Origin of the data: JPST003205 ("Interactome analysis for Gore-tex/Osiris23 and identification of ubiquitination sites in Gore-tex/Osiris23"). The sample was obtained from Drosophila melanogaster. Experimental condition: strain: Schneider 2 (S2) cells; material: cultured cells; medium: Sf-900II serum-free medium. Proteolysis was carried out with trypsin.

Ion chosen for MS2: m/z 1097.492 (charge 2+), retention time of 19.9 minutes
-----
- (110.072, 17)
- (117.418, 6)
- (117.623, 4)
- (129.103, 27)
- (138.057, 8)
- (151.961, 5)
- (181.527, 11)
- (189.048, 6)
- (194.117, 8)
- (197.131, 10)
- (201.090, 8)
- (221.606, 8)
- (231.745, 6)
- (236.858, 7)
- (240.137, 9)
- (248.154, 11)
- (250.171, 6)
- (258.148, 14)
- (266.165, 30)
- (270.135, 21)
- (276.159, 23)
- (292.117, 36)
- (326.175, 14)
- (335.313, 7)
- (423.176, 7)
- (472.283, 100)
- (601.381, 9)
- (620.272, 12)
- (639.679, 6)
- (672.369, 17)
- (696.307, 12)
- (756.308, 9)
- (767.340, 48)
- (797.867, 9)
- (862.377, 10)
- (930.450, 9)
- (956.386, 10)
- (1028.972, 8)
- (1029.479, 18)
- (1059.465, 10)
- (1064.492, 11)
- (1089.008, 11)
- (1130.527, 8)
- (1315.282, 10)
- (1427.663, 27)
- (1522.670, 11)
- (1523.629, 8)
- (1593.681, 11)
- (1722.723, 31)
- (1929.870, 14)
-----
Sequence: HKGDEEAPEAAEEEAEPVEK
ID confidence: 99%
Formula: C91H140N24O39
Share of listed intensity explained: 64%
Bond coverage: 10 of 19
Order not shown by the fragments: G3-E6, P8-A10, A11-E12, P17-V18, E19-K20
Ions assigned: 472.283 y4, 767.340 b7, 1722.723 b16, 266.165 b2, 1427.663 y13, 129.103 y1-H2O, 276.159 y2, 1029.479 y19++ 13C, 110.072 imm. H, 672.369 y6, 326.175 internal-EPV, 258.148 y2-H2O, 696.307 b6, 1593.681 b15, 1522.670 b14, 1089.008 prec-NH3++, 248.154 b2-H2O, 1064.492 b10, 197.131 internal-PV, 930.450 y8, 1130.527 y10, 201.090 internal-EA, 1028.972 y19++